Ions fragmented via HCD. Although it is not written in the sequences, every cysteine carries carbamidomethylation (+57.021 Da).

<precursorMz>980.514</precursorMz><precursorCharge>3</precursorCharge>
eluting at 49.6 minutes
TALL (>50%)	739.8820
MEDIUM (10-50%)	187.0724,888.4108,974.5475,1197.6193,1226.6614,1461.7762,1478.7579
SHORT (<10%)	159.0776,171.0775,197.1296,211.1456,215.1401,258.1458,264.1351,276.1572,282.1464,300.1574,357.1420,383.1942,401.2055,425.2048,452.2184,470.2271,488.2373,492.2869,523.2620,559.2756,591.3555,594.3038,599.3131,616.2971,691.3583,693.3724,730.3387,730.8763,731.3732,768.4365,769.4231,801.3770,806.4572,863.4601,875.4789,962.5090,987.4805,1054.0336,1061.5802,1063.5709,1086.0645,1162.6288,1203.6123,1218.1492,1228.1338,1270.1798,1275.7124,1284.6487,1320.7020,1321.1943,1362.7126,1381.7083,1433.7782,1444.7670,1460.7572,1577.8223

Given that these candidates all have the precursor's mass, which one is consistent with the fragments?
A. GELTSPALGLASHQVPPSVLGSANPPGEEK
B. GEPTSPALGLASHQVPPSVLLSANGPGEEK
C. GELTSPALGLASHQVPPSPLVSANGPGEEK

C fits best. Looking at matched b and y ions, we get 21 for A, 8 for B and 27 for C.

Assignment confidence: near certain, 99%
Peak annotations:
y15^2	739.8820
y15	1478.7579
b15	1461.7762
y25^2	1226.6614
y9	888.4108
y12	1197.6193
b2	187.0724
b3-18	282.1464
y6	616.2971
y27^2 iso1	1321.1943
b3	300.1574
b22-17^2	1061.5802
y14	1381.7083
b5-18	470.2271
y26^2	1270.1798
y10	987.4805
b4	401.2055
b24^2	1162.6288
y15-17^2	731.3732
y5	559.2756
y8	801.3770
y12^2	599.3131
y7	730.3387
y27^2	1320.7020
b14	1362.7126
y22^2	1086.0645
y13	1284.6487
PPSPLV internal	591.3555
LT internal	215.1401
b5	488.2373
PPSPL internal	492.2869
y15-18^2	730.8763
y2	276.1572
b4-18	383.1942
y25-17^2	1218.1492
y16	1577.8223
a2	159.0776
y14^2	691.3583
a15	1433.7782
PL internal	211.1456
y2-18	258.1458
y15-18	1460.7572
b18-17^2	863.4601
VP internal	197.1296
b15-17	1444.7670
b8	769.4231